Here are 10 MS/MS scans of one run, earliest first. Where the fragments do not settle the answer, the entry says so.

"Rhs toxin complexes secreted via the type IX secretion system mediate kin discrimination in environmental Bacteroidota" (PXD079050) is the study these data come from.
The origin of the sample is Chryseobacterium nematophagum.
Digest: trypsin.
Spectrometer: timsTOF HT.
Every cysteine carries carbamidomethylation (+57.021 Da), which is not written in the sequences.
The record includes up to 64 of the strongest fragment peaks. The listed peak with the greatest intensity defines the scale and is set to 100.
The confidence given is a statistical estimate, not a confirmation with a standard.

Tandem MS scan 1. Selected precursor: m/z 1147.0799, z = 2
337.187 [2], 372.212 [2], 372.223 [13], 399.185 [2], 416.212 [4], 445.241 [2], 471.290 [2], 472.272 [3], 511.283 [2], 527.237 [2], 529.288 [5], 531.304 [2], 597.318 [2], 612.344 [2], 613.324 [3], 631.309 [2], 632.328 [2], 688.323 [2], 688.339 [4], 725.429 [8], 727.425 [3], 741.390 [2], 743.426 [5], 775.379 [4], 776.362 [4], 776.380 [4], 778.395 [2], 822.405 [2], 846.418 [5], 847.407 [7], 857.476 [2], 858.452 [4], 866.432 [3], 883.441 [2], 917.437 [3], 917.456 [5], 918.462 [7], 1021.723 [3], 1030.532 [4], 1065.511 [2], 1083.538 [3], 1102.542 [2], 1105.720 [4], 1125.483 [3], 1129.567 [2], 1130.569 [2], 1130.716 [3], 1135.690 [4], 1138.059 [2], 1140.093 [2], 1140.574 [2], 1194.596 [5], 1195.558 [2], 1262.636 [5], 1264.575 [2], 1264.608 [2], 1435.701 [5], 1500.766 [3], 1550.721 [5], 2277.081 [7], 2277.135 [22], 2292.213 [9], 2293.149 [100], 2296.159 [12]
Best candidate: ITSQVTLN[+0.9840]GNAYIAASGCVPQK [90%]
Chemical formula: C98H161N27O34S; Error: +1.4 ppm; Cleavages seen: 10 of 21; Observed mass: 2292.145 Da
Identified fragments:
337.187 [2] "?", 372.212 [2] "?", 372.223 [13] "y3", 399.185 [2] "?", 416.212 [4] "internal TSQV", 445.241 [2] "?", 471.290 [2] "y4", 472.272 [3] "?", 511.283 [2] "b5-H2O", 527.237 [2] "?", 529.288 [5] "b5", 531.304 [2] "?", 597.318 [2] "?", 612.344 [2] "b6-H2O", 613.324 [3] "b6-NH3", 631.309 [2] "?", 632.328 [2] "?", 688.323 [2] "?", 688.339 [4] "y6", 725.429 [8] "b7-H2O", 727.425 [3] "?", 741.390 [2] "?", 743.426 [5] "b7", 775.379 [4] "y7", 776.362 [4] "?", 776.380 [4] "y7 isotope", 778.395 [2] "?", 822.405 [2] "?", 846.418 [5] "y8", 847.407 [7] "?", 857.476 [2] "?", 858.452 [4] "b8", 866.432 [3] "?", 883.441 [2] "?", 917.437 [3] "?", 917.456 [5] "y9", 918.462 [7] "?", 1021.723 [3] "?", 1030.532 [4] "y10", 1065.511 [2] "?", 1083.538 [3] "b11-NH3", 1102.542 [2] "?", 1105.720 [4] "?", 1125.483 [3] "?", 1129.567 [2] "?", 1130.569 [2] "?", 1130.716 [3] "?", 1135.690 [4] "?", 1138.059 [2] "precursor-H2O++", 1140.093 [2] "?", 1140.574 [2] "?", 1194.596 [5] "?", 1195.558 [2] "?", 1262.636 [5] "?", 1264.575 [2] "?", 1264.608 [2] "?", 1435.701 [5] "y14", 1500.766 [3] "b15-H2O", 1550.721 [5] "y15", 2277.081 [7] "?", 2277.135 [22] "?", 2292.213 [9] "?", 2293.149 [100] "precursor", 2296.159 [12] "?"

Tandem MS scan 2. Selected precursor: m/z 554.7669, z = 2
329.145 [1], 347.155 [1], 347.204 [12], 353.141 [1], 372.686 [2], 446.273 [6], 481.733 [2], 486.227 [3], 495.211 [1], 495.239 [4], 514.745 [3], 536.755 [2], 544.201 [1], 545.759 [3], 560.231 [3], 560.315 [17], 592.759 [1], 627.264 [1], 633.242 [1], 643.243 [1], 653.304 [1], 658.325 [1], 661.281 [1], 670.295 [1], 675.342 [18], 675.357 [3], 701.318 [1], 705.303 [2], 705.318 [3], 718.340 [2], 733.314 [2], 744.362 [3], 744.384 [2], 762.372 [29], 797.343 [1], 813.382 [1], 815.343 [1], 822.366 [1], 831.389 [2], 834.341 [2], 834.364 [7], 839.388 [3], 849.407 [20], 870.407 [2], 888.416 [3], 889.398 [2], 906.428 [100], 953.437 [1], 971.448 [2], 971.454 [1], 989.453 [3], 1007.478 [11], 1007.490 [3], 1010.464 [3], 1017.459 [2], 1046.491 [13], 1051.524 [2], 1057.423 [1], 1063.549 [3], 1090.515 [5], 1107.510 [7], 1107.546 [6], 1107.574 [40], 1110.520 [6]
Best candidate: TTGSSN[+0.9840]NVATR [98%]
Chemical formula: C42H73N15O20; Error: +3.3 ppm; Cleavages seen: 8 of 10; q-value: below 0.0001; Observed mass: 1107.519 Da
Identified fragments:
329.145 [1] "b4-H2O", 347.155 [1] "b4", 347.204 [12] "y3", 353.141 [1] "?", 372.686 [2] "y7-H2O++", 446.273 [6] "y4", 481.733 [2] "?", 486.227 [3] "?", 495.211 [1] "?", 495.239 [4] "y10-H2O++", 514.745 [3] "?", 536.755 [2] "?", 544.201 [1] "?", 545.759 [3] "precursor-H2O++", 560.231 [3] "?", 560.315 [17] "y5", 592.759 [1] "?", 627.264 [1] "?", 633.242 [1] "?", 643.243 [1] "?", 653.304 [1] "?", 658.325 [1] "?", 661.281 [1] "?", 670.295 [1] "?", 675.342 [18] "y6", 675.357 [3] "?", 701.318 [1] "?", 705.303 [2] "?", 705.318 [3] "?", 718.340 [2] "?", 733.314 [2] "?", 744.362 [3] "y7-H2O", 744.384 [2] "?", 762.372 [29] "y7", 797.343 [1] "?", 813.382 [1] "?", 815.343 [1] "?", 822.366 [1] "?", 831.389 [2] "y8-H2O", 834.341 [2] "?", 834.364 [7] "?", 839.388 [3] "?", 849.407 [20] "y8", 870.407 [2] "?", 888.416 [3] "y9-H2O", 889.398 [2] "y9-NH3", 906.428 [100] "y9", 953.437 [1] "?", 971.448 [2] "?", 971.454 [1] "?", 989.453 [3] "?", 1007.478 [11] "y10", 1007.490 [3] "?", 1010.464 [3] "?", 1017.459 [2] "?", 1046.491 [13] "?", 1051.524 [2] "?", 1057.423 [1] "?", 1063.549 [3] "?", 1090.515 [5] "?", 1107.510 [7] "?", 1107.546 [6] "?", 1107.574 [40] "?", 1110.520 [6] "?"

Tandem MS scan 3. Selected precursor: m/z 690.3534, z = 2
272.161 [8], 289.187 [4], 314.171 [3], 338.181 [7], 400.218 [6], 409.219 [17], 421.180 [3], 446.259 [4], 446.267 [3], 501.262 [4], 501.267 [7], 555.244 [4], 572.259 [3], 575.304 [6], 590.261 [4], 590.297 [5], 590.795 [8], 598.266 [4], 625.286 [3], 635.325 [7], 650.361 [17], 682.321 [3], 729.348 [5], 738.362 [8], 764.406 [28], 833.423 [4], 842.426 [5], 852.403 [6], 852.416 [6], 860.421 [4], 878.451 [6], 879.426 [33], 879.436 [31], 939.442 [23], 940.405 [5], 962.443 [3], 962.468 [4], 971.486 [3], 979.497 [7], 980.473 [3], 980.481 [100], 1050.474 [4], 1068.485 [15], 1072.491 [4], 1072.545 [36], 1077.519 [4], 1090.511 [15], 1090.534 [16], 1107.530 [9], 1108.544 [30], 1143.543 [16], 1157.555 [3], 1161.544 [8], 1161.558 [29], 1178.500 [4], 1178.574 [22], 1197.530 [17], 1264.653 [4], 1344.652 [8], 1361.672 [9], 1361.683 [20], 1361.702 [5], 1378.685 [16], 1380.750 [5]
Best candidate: SLAQTN[+0.9840]NIQAYR [90%]; else SLAQTNNIQAYR selected as M+1 [5%]
Chemical formula: C58H94N18O21; Error: +5.9 ppm; Cleavages seen: 8 of 11; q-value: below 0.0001; Observed mass: 1378.692 Da
Identified fragments (first sequence):
272.161 [8] "b3", 289.187 [4] "?", 314.171 [3] "?", 338.181 [7] "y2", 400.218 [6] "b4", 409.219 [17] "y3", 421.180 [3] "?", 446.259 [4] "?", 446.267 [3] "?", 501.262 [4] "?", 501.267 [7] "b5", 555.244 [4] "?", 572.259 [3] "?", 575.304 [6] "?", 590.261 [4] "?", 590.297 [5] "y10++", 590.795 [8] "y10++ isotope", 598.266 [4] "?", 625.286 [3] "?", 635.325 [7] "?", 650.361 [17] "y5", 682.321 [3] "?", 729.348 [5] "?", 738.362 [8] "?", 764.406 [28] "y6", 833.423 [4] "?", 842.426 [5] "?", 852.403 [6] "?", 852.416 [6] "?", 860.421 [4] "?", 878.451 [6] "?", 879.426 [33] "?", 879.436 [31] "y7", 939.442 [23] "?", 940.405 [5] "?", 962.443 [3] "?", 962.468 [4] "y8-H2O", 971.486 [3] "b9", 979.497 [7] "?", 980.473 [3] "?", 980.481 [100] "y8", 1050.474 [4] "?", 1068.485 [15] "?", 1072.491 [4] "?", 1072.545 [36] "?", 1077.519 [4] "?", 1090.511 [15] "?", 1090.534 [16] "y9-H2O", 1107.530 [9] "?", 1108.544 [30] "y9", 1143.543 [16] "?", 1157.555 [3] "?", 1161.544 [8] "?", 1161.558 [29] "y10-H2O", 1178.500 [4] "?", 1178.574 [22] "?", 1197.530 [17] "?", 1264.653 [4] "?", 1344.652 [8] "?", 1361.672 [9] "?", 1361.683 [20] "?", 1361.702 [5] "?", 1378.685 [16] "?", 1380.750 [5] "?"

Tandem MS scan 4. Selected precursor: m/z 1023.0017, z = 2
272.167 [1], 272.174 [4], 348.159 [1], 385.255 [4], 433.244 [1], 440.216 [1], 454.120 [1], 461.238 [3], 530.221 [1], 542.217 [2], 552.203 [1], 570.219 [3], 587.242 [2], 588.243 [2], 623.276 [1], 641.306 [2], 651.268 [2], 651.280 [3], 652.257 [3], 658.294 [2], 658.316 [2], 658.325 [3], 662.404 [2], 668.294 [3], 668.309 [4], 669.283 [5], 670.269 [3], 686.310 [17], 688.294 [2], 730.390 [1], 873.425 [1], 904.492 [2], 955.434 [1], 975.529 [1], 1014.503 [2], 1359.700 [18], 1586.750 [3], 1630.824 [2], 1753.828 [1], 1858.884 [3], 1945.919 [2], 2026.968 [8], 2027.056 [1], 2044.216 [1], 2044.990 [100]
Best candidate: VSNNN[+0.9840]GVPTADAGADYIIPR [85%]; else VSN[+0.9840]NNGVPTADAGADYIIPR [5%]; else VSNN[+0.9840]NGVPTADAGADYIIPR [5%]
Chemical formula: C87H137N25O32; Error: +1.3 ppm; Cleavages seen: 11 of 19; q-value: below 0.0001; Observed mass: 2043.989 Da
Identified fragments (first sequence):
272.167 [1] "?", 272.174 [4] "y2", 348.159 [1] "?", 385.255 [4] "y3", 433.244 [1] "?", 440.216 [1] "?", 454.120 [1] "?", 461.238 [3] "?", 530.221 [1] "b5", 542.217 [2] "?", 552.203 [1] "?", 570.219 [3] "b6-NH3", 587.242 [2] "b6", 588.243 [2] "?", 623.276 [1] "?", 641.306 [2] "?", 651.268 [2] "?", 651.280 [3] "?", 652.257 [3] "?", 658.294 [2] "?", 658.316 [2] "a7", 658.325 [3] "?", 662.404 [2] "?", 668.294 [3] "b7-H2O", 668.309 [4] "?", 669.283 [5] "b7-NH3", 670.269 [3] "?", 686.310 [17] "b7", 688.294 [2] "?", 730.390 [1] "?", 873.425 [1] "?", 904.492 [2] "y8", 955.434 [1] "b10", 975.529 [1] "y9", 1014.503 [2] "precursor-NH3++", 1359.700 [18] "y13", 1586.750 [3] "?", 1630.824 [2] "y16", 1753.828 [1] "?", 1858.884 [3] "y18", 1945.919 [2] "y19", 2026.968 [8] "?", 2027.056 [1] "?", 2044.216 [1] "?", 2044.990 [100] "precursor"

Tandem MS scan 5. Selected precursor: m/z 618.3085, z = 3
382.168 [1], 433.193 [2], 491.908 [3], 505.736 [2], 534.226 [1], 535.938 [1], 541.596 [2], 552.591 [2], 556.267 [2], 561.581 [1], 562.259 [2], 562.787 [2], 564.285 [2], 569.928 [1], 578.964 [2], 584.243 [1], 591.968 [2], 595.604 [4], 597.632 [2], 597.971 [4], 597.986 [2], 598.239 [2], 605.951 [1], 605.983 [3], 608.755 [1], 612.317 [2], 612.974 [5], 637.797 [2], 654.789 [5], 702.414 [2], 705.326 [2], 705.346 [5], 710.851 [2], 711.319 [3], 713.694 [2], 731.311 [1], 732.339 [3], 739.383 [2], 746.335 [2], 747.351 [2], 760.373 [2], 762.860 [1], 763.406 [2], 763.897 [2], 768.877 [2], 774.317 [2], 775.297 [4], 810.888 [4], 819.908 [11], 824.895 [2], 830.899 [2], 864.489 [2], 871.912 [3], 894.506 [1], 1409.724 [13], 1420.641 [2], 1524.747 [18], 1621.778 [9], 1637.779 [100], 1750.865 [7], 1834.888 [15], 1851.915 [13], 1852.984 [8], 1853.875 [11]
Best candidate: none found
Observed mass: 1851.904 Da

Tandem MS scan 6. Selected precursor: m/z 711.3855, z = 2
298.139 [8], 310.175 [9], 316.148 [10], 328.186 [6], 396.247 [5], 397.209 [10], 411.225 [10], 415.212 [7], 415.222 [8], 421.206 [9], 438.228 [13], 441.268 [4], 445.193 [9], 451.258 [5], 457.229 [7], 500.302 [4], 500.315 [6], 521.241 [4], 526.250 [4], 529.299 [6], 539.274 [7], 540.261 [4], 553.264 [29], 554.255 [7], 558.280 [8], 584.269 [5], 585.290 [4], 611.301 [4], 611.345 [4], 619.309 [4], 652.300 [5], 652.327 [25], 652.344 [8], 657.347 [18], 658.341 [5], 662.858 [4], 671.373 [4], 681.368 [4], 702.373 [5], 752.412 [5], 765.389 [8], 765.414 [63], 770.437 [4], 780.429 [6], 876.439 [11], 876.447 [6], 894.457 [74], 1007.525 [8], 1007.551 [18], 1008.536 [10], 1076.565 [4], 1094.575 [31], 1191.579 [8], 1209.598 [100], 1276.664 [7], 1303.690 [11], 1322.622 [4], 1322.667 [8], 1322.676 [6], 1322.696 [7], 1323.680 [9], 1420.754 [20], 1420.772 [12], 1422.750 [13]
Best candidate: VLDSLQ[+0.9840]LVDQYK [99%]
Chemical formula: C64H104N14O22; Error: +8.1 ppm; Cleavages seen: 10 of 11; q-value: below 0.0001; Observed mass: 1420.756 Da
Identified fragments:
298.139 [8] "internal LDS-H2O", 310.175 [9] "y2", 316.148 [10] "internal LDS", 328.186 [6] "b3", 396.247 [5] "?", 397.209 [10] "b4-H2O", 411.225 [10] "?", 415.212 [7] "?", 415.222 [8] "b4", 421.206 [9] "y3-NH3", 438.228 [13] "y3", 441.268 [4] "?", 445.193 [9] "internal DSLQ[+0.9840]", 451.258 [5] "?", 457.229 [7] "internal Q[+0.9840]LVD", 500.302 [4] "?", 500.315 [6] "?", 521.241 [4] "?", 526.250 [4] "?", 529.299 [6] "?", 539.274 [7] "y9-NH3++", 540.261 [4] "?", 553.264 [29] "y4", 554.255 [7] "?", 558.280 [8] "?", 584.269 [5] "?", 585.290 [4] "?", 611.301 [4] "?", 611.345 [4] "?", 619.309 [4] "?", 652.300 [5] "?", 652.327 [25] "y5", 652.344 [8] "?", 657.347 [18] "b6", 658.341 [5] "?", 662.858 [4] "?", 671.373 [4] "?", 681.368 [4] "?", 702.373 [5] "precursor-H2O++", 752.412 [5] "b7-H2O", 765.389 [8] "?", 765.414 [63] "y6", 770.437 [4] "b7", 780.429 [6] "?", 876.439 [11] "?", 876.447 [6] "y7-H2O", 894.457 [74] "y7", 1007.525 [8] "?", 1007.551 [18] "y8", 1008.536 [10] "?", 1076.565 [4] "y9-H2O", 1094.575 [31] "y9", 1191.579 [8] "y10-H2O", 1209.598 [100] "y10", 1276.664 [7] "?", 1303.690 [11] "?", 1322.622 [4] "?", 1322.667 [8] "?", 1322.676 [6] "y11", 1322.696 [7] "?", 1323.680 [9] "?", 1420.754 [20] "?", 1420.772 [12] "?", 1422.750 [13] "?"

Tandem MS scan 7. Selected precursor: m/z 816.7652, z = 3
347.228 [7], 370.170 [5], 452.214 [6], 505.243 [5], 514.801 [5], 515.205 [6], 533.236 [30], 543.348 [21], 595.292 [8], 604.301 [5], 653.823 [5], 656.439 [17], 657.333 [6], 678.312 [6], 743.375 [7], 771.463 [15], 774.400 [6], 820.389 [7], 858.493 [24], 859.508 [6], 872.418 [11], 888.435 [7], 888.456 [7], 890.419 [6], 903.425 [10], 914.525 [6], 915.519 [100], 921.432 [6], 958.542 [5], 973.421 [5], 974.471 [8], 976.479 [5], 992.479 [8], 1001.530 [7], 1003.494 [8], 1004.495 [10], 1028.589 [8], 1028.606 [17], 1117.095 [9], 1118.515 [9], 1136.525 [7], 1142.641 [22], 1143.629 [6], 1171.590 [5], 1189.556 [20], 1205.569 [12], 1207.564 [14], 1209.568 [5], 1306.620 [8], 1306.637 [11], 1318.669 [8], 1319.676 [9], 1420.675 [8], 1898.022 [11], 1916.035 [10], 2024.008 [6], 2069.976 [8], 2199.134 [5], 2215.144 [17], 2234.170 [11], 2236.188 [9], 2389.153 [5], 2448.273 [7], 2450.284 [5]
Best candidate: TNPGYPIEYTAVNIGSN[+0.9840]LPVTVK [99%]
Chemical formula: C111H174N26O36; Error: +6.3 ppm; Cleavages seen: 15 of 22; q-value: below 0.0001; Observed mass: 2447.274 Da
Identified fragments:
347.228 [7] "y3", 370.170 [5] "b4", 452.214 [6] "?", 505.243 [5] "a5", 514.801 [5] "y10++", 515.205 [6] "?", 533.236 [30] "b5", 543.348 [21] "y5", 595.292 [8] "?", 604.301 [5] "internal PIEYT", 653.823 [5] "?", 656.439 [17] "y6", 657.333 [6] "?", 678.312 [6] "?", 743.375 [7] "b7", 771.463 [15] "y7", 774.400 [6] "?", 820.389 [7] "?", 858.493 [24] "y8", 859.508 [6] "?", 872.418 [11] "b8", 888.435 [7] "?", 888.456 [7] "?", 890.419 [6] "?", 903.425 [10] "?", 914.525 [6] "?", 915.519 [100] "y9", 921.432 [6] "?", 958.542 [5] "?", 973.421 [5] "?", 974.471 [8] "?", 976.479 [5] "?", 992.479 [8] "?", 1001.530 [7] "?", 1003.494 [8] "?", 1004.495 [10] "?", 1028.589 [8] "?", 1028.606 [17] "y10", 1117.095 [9] "y21++", 1118.515 [9] "b10-H2O", 1136.525 [7] "b10", 1142.641 [22] "y11", 1143.629 [6] "?", 1171.590 [5] "?", 1189.556 [20] "b11-H2O", 1205.569 [12] "?", 1207.564 [14] "b11", 1209.568 [5] "?", 1306.620 [8] "?", 1306.637 [11] "b12", 1318.669 [8] "?", 1319.676 [9] "?", 1420.675 [8] "b13", 1898.022 [11] "y18-H2O", 1916.035 [10] "y18", 2024.008 [6] "?", 2069.976 [8] "?", 2199.134 [5] "?", 2215.144 [17] "y21-H2O", 2234.170 [11] "?", 2236.188 [9] "?", 2389.153 [5] "?", 2448.273 [7] "precursor", 2450.284 [5] "?"

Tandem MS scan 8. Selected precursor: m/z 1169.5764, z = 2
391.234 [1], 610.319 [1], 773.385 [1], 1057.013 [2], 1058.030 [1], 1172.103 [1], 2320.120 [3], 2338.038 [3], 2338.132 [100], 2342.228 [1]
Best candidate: GPAPVSTYYEYSYVQQIFPK selected as M+1 [20%]; else GPAPVSTYYEYSYVQQ[+0.9840]IFPK [20%]; else GPAPVSTYYEYSYVQ[+0.9840]QIFPK [20%]; else something else [40%]
Observed mass: 2337.138 Da (M+1 peak)
Identified fragments (first sequence):
391.234 [1] "y3", 610.319 [1] "b7", 773.385 [1] "b8", 1057.013 [2] "?", 1058.030 [1] "?", 1172.103 [1] "?", 2320.120 [3] "?", 2338.038 [3] "?", 2338.132 [100] "?", 2342.228 [1] "?"

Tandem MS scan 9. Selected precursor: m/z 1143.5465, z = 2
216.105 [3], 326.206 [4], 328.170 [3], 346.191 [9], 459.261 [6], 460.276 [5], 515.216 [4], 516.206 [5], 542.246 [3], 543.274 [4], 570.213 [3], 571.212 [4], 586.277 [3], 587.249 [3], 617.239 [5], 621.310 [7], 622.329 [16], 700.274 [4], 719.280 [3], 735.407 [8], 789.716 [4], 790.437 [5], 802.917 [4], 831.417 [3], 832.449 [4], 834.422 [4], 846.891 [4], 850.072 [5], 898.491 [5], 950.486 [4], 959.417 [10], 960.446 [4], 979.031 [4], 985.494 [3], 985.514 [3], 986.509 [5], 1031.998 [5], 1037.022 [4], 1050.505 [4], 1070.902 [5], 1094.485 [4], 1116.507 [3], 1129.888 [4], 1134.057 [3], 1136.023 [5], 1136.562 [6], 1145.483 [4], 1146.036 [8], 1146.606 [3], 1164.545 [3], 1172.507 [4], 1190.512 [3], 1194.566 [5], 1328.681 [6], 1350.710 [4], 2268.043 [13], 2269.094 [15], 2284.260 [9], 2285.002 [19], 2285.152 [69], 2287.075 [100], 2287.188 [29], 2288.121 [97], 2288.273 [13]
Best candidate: NTN[+0.9840]GQAMQIDNLSYIYLGNR [55%]; else N[+0.9840]TNGQAMQIDNLSYIYLGNR [20%]; else NTNGQ[+0.9840]AMQIDNLSYIYLGNR [10%]
Observed mass: 2285.078 Da
Identified fragments (first sequence):
216.105 [3] "?", 326.206 [4] "?", 328.170 [3] "y3-H2O", 346.191 [9] "?", 459.261 [6] "y4", 460.276 [5] "?", 515.216 [4] "?", 516.206 [5] "b5", 542.246 [3] "?", 543.274 [4] "?", 570.213 [3] "b6-NH3", 571.212 [4] "?", 586.277 [3] "?", 587.249 [3] "b6", 617.239 [5] "?", 621.310 [7] "?", 622.329 [16] "y5", 700.274 [4] "b7-H2O", 719.280 [3] "?", 735.407 [8] "y6", 789.716 [4] "?", 790.437 [5] "?", 802.917 [4] "?", 831.417 [3] "?", 832.449 [4] "?", 834.422 [4] "?", 846.891 [4] "?", 850.072 [5] "?", 898.491 [5] "y7", 950.486 [4] "?", 959.417 [10] "b9", 960.446 [4] "?", 979.031 [4] "?", 985.494 [3] "?", 985.514 [3] "y8", 986.509 [5] "?", 1031.998 [5] "?", 1037.022 [4] "?", 1050.505 [4] "?", 1070.902 [5] "?", 1094.485 [4] "?", 1116.507 [3] "?", 1129.888 [4] "?", 1134.057 [3] "?", 1136.023 [5] "?", 1136.562 [6] "?", 1145.483 [4] "?", 1146.036 [8] "?", 1146.606 [3] "?", 1164.545 [3] "?", 1172.507 [4] "?", 1190.512 [3] "?", 1194.566 [5] "?", 1328.681 [6] "?", 1350.710 [4] "?", 2268.043 [13] "?", 2269.094 [15] "?", 2284.260 [9] "?", 2285.002 [19] "?", 2285.152 [69] "?", 2287.075 [100] "?", 2287.188 [29] "?", 2288.121 [97] "?", 2288.273 [13] "?"

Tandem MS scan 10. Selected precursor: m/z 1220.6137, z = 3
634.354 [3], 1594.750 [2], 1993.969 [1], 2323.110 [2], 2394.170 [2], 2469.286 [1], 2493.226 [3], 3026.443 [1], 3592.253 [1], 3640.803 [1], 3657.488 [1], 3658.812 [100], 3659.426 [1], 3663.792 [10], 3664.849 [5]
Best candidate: VTVNGVSQEVSHSHASNFLESIAVGDFNVPAGYVK selected as M+1 [35%]; else VTVNGVSQEVSHSHASNFLESIAVGDFN[+0.9840]VPAGYVK [25%]; else something else [40%]
Observed mass: 3658.819 Da (M+1 peak)
Identified fragments (first sequence):
634.354 [3] "y6", 1594.750 [2] "?", 1993.969 [1] "b19", 2323.110 [2] "b22", 2394.170 [2] "b23", 2469.286 [1] "?", 2493.226 [3] "b24", 3026.443 [1] "?", 3592.253 [1] "?", 3640.803 [1] "?", 3657.488 [1] "?", 3658.812 [100] "precursor", 3659.426 [1] "?", 3663.792 [10] "?", 3664.849 [5] "?"